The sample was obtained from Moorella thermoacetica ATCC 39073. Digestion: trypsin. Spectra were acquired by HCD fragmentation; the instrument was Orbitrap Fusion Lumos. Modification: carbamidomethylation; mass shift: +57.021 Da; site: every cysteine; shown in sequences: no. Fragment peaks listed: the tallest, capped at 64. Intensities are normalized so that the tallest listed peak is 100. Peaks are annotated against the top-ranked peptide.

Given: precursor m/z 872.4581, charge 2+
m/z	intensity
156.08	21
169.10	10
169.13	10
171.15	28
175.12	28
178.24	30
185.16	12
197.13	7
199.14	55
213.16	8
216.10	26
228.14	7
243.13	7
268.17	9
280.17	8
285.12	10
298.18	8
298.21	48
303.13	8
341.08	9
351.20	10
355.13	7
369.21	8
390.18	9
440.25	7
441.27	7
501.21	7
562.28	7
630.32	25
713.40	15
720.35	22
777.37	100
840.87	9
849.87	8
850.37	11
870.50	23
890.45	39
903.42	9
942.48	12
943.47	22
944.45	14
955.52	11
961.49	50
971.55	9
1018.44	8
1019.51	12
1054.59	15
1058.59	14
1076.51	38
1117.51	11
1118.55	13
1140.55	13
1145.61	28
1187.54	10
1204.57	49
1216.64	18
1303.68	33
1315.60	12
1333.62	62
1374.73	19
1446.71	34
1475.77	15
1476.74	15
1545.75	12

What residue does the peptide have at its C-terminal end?
R (arginine).

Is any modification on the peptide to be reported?
The answer is no.

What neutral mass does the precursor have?
A neutral mass of 1742.902 Da follows from (m/z − 1.00728) × 2.

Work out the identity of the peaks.
777.37 = y7 | 1333.62 = y12 | 199.14 = b2 | 961.49 = y9 | 1204.57 = y11 | 298.21 = b3 | 890.45 = y8 | 1076.51 = y10 | 1446.71 = y13 | 175.12 = y1 | 171.15 = a2 | 216.10 = int GGT | 720.35 = y6 | 943.47 = y9-18 | 944.45 = y9-17 | 1545.75 = y14 | 1315.60 = y12-18 | 185.16 = int VI-28 | 1187.54 = y11-17 | 213.16 = int VI | 562.28 = y4 | 243.13 = int IE | 228.14 = int LN

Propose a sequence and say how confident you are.
VVVIEQDALGGTCLNR
Confidence in the match: high, 99%

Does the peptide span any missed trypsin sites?
Count: 0.